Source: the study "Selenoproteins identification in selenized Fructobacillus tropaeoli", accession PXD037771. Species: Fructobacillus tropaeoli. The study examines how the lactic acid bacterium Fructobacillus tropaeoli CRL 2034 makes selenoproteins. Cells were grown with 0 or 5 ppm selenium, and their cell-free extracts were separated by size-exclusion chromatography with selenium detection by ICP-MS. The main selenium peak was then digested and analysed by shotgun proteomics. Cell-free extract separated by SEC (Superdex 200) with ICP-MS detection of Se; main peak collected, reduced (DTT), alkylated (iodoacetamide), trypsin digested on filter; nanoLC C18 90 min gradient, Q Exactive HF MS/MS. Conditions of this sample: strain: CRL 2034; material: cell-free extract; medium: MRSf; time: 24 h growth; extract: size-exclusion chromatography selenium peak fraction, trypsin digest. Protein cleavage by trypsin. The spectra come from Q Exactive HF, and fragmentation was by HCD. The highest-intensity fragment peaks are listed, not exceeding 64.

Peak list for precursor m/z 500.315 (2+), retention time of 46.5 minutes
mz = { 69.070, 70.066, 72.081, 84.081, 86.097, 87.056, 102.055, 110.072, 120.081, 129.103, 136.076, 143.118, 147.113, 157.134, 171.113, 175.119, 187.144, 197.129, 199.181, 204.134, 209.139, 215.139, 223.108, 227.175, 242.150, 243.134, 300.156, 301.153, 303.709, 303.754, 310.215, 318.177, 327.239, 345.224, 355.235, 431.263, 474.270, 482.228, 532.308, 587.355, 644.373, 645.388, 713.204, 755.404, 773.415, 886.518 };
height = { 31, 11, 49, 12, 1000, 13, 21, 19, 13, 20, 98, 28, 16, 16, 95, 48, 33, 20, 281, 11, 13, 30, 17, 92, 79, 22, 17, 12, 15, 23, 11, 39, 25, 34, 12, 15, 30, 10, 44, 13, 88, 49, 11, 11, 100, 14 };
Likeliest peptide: IGALITINGK
Certainty: very strong, 99%
Modifications: none
Calculated mass: 998.6124 Da
Matched intensity: 72%
Cleavages seen: 8 of 9
Protein: Diadenylate cyclase (dacA, A0A3F3H005)
Species: Fructobacillus tropaeoli
Neutral mass: 998.615 Da
Order not fixed by the main ion series: I1-G2
Labelled peaks: 86.097 [imm L/I], 199.181 [int LI-28], 171.113 [b(2)], 227.175 [int LI], 242.150 [b(3)], 645.388 [y(6)], 532.308 [y(5)], 318.177 [y(3)], 187.144 [int IT-28], 215.139 [int IT], 143.118 [a(2)], 327.239 [a(4)], 129.103 [y(1)-18], 197.129 [int IT-18], 147.113 [y(1)], 431.263 [y(4)], 87.056 [imm N], 301.153 [y(3)-17], 355.235 [b(4)], 84.081 [imm K-17], 204.134 [y(2)]